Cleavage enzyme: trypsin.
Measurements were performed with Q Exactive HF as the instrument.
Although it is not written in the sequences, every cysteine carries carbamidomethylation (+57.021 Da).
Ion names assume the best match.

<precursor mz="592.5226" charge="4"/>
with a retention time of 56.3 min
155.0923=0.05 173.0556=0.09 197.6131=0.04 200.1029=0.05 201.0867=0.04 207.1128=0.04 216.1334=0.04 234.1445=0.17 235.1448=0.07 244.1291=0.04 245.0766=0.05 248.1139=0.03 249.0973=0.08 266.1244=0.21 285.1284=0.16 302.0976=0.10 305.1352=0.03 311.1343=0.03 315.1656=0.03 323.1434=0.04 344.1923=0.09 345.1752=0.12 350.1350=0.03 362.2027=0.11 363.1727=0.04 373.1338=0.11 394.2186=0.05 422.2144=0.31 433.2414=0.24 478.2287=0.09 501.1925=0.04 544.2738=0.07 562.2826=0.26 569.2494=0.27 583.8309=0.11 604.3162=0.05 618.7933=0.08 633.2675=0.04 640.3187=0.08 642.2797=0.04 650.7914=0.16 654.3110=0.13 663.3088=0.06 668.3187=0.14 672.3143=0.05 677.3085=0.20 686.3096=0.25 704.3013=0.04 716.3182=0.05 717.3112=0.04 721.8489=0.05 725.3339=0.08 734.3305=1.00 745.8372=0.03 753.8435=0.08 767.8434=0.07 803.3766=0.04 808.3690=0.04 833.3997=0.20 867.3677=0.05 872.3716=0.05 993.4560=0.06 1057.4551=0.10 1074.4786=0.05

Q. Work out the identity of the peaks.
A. 173.0556: int. GD, 200.1029: int. AQ, 201.0867: int. EA, 216.1334: y2-18, 234.1445: y2, 244.1291: int. KD, 245.0766: int. DE, 248.1139: b2-18, 249.0973: b2-17, 266.1244: b2, 285.1284: b5^2, 302.0976: int. GDE, 305.1352: b3-18, 315.1656: int. KDA, 323.1434: b3, 344.1923: y3-18, 345.1752: y3-17, 350.1350: int. DAY, 362.2027: y3, 363.1727: b7^2, 373.1338: int. GDEA, 394.2186: a4, 422.2144: b4, 433.2414: y4, 478.2287: int. KDAY, 544.2738: y5-18, 562.2826: y5, 569.2494: b5, 604.3162: b6-64, 640.3187: a6, 642.2797: b12-17^2, 650.7914: b12^2, 668.3187: b6, 677.3085: y6, 686.3096: b13^2, 716.3182: y7-18, 717.3112: y7-17, 725.3339: b7, 734.3305: y7, 767.8434: b14^2, 808.3690: b15-18^2, 833.3997: y8, 872.3716: b8, 993.4560: b10-64, 1057.4551: b10

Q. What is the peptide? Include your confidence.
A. HQGVM(ox)VGM(ox)GQKDAYVGDEAQSK
Certainty: almost certain, 98%